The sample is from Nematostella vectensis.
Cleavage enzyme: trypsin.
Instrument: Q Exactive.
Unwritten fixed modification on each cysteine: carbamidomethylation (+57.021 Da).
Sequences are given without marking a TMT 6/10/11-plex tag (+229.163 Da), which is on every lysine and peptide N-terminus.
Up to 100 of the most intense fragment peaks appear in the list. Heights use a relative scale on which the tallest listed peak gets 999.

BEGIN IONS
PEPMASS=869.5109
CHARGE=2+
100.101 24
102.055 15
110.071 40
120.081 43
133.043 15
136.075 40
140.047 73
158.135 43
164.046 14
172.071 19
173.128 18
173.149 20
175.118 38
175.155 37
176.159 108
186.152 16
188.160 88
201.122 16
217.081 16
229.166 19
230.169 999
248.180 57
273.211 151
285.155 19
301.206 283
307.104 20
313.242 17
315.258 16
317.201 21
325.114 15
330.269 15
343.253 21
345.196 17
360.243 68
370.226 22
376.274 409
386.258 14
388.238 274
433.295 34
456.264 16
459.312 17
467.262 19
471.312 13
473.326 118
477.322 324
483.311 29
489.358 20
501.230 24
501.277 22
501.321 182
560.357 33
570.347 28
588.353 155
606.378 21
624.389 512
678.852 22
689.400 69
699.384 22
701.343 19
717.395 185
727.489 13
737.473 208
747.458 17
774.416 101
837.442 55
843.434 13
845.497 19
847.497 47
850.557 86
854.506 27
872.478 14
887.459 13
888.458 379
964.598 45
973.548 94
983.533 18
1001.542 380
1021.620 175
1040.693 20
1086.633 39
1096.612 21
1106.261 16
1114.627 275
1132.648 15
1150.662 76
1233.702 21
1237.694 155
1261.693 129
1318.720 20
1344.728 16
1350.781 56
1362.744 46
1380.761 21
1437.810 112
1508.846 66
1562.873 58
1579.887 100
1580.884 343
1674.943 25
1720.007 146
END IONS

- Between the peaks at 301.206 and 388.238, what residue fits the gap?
  Delta = 87.032; match: serine (S) (residue mass 87.032).

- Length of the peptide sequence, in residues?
  Its length is 12 residues.

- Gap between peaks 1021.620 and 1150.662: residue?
  Delta = 129.042; match: glutamate (E) (residue mass 129.043).

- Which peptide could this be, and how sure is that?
  * ASLSEGNLIFTK | 99%

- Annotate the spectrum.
  376.274 y1, 477.322 y2, 624.389 y3, 737.473 y4, 850.557 y5, 964.598 y6, 1021.620 y7, 1150.662 y8, 1237.694 y9, 1350.781 y10, 1437.810 y11, 301.206 b1, 388.238 b2, 501.321 b3, 588.353 b4, 717.395 b5, 774.416 b6, 888.458 b7, 1001.542 b8, 1114.627 b9, 1261.693 b10, 1362.744 b11, 459.312 y2-H2O, 606.378 y3-H2O, 1132.648 y8-H2O, 370.226 b2-H2O, 483.311 b3-H2O, 570.347 b4-H2O, 699.384 b5-H2O, 983.533 b8-H2O, 1096.612 b9-H2O, 1344.728 b11-H2O, 273.211 a1, 360.243 a2, 473.326 a3, 560.357 a4, 689.400 a5, 973.548 a8, 1086.633 a9, 1233.702 a10, 172.071 int(GN), 173.128 int(SL-CO), 201.122 int(SL), 217.081 int(SE), 285.155 int(GNL), 102.055 immonium E, 120.081 immonium F, 230.169 cleaved tag

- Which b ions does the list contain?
  b1, b2, b3, b4, b5, b6, b7, b8, b9, b10 and b11.